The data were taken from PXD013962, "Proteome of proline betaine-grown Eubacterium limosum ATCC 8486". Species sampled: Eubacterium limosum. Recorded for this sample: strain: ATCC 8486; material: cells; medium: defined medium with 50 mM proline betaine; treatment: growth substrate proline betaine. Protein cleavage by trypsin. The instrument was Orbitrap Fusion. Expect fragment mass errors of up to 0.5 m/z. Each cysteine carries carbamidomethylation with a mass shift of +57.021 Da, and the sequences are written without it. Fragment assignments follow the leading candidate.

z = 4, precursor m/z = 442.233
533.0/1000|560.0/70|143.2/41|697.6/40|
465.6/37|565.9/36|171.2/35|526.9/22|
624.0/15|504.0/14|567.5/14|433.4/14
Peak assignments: 697.6 -> y11^2, 465.6 -> y11^3, 533.0 -> y13^3 +SD, 565.9 -> y14^3 +V, 171.2 -> b2 +AV, 143.2 -> a2
Likeliest peptide: AVSDFLDHIHLELEK, probability 90%
PTMs: none | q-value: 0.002